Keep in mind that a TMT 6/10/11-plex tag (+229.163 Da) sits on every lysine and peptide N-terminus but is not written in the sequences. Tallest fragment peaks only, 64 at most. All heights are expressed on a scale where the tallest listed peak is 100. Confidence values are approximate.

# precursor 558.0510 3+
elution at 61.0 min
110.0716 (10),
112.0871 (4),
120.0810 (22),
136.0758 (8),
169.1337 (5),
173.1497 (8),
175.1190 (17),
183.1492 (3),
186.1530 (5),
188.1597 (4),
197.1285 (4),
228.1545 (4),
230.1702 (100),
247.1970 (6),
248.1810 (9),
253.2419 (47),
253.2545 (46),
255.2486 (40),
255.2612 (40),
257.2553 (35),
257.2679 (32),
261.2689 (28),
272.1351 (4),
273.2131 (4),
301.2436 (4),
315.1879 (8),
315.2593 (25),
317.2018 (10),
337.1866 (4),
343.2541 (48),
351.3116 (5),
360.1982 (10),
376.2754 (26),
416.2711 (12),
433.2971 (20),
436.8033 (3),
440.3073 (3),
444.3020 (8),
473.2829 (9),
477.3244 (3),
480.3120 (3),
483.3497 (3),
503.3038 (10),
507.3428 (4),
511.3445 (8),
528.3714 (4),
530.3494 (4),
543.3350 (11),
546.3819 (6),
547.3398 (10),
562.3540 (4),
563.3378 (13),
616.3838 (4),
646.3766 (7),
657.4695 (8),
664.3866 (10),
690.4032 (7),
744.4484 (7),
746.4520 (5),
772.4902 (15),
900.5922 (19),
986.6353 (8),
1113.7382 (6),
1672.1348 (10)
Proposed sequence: AKIEILLGK - probable
Modifications: only the fixed ones | Formula: C70[13C]12H145N14[15N]3O18 | Explained intensity: 23% | Bond coverage: 5 of 8
Ions assigned: 230.1702 tag ion | 273.2131 a1 | 376.2754 y1 | 416.2711 y2-NH3 | 433.2971 y2 | 507.3428 b5²⁺ | 528.3714 y3-H2O | 546.3819 y3 | 900.5922 b4 | 1672.1348 prec

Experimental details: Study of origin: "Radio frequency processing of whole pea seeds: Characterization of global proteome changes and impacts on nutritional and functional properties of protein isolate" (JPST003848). The origin of the sample is Lathyrus oleraceus subsp. oleraceus. Experimental condition: material: seed protein isolate. Digested with trypsin. Instrument of acquisition: Q Exactive.